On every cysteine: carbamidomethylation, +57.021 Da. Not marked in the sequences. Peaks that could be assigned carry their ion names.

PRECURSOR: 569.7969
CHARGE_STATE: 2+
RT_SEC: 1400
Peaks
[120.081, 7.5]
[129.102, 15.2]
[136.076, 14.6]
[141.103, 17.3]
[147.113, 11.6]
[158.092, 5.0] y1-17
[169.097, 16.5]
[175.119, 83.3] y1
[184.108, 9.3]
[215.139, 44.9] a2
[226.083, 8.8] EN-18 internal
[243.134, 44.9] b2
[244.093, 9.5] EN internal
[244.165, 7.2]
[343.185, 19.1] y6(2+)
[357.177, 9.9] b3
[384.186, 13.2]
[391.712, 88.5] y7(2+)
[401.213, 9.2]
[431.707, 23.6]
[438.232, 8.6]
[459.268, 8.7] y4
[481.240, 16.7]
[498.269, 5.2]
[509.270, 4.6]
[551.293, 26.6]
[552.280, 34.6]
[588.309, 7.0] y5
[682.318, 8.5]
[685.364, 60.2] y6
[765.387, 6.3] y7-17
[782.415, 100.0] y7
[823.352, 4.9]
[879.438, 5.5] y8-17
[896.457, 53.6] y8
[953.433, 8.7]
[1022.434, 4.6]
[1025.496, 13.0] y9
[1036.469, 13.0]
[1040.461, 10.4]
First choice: IENPPENGIR
Confidence: very strong, 99%
Modifications: none
Calculated mass: 1137.5778 Da
Intensity explained: 66%
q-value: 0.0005

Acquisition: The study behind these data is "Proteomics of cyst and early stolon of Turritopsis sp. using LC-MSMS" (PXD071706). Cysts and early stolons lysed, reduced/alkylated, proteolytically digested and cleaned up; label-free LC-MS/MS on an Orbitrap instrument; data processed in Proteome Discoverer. Sample details: organism: Turritopsis sp; material: cyst; treatment: mechanical injury. enzyme=trypsin. Spectra were acquired by HCD fragmentation; the instrument was LTQ Orbitrap.